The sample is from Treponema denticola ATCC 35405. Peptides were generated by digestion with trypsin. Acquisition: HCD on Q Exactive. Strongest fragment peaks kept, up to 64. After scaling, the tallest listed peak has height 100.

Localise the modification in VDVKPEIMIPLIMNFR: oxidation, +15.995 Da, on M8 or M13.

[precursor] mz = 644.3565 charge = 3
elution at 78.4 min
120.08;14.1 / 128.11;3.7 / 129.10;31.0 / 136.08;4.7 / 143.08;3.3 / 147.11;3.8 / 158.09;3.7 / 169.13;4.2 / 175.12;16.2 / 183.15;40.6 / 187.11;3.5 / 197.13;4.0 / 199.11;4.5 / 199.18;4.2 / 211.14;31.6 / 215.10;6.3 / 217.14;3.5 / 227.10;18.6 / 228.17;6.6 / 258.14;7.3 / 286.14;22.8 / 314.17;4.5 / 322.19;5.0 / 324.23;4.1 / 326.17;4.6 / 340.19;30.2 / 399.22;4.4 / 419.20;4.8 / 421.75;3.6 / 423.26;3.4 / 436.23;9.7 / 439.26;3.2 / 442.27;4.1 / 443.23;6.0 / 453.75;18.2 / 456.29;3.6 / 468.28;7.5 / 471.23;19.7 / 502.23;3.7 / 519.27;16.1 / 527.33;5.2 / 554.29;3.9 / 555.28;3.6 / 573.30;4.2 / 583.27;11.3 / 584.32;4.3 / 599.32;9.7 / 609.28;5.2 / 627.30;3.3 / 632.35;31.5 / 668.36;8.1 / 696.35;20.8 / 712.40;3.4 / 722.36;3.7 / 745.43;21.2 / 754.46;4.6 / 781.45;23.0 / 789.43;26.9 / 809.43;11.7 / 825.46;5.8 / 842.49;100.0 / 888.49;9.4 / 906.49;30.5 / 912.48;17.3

M13 is the site: VDVKPEIMIPLIM[+15.9949]NFR. The evidence from y7^2 at 453.75, y5 at 696.35 and y7 at 906.49 fits M13 and not M8.

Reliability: near certain
Fragment matches: 175.12 is y1, 322.19 is y2, 436.23 is y3, 583.27 is y4, 696.35 is y5, 809.43 is y6, 906.49 is y7, 453.75 is y7^2, 632.35 is y10^2, 215.10 is b2, 314.17 is b3, 442.27 is b4, 668.36 is b6, 781.45 is b7, 912.48 is b8, 158.09 is y1-17, 419.20 is y3-17, 519.27 is y4-64, 745.43 is y6-64, 842.49 is y7-64, 421.75 is y7-64^2, 326.17 is b6-17^2, 187.11 is a2, 324.23 is internal-IPL, 340.19 is internal-PEI, 468.28 is internal-KPEI, 471.23 is internal-PEIM, 120.08 is Imm-F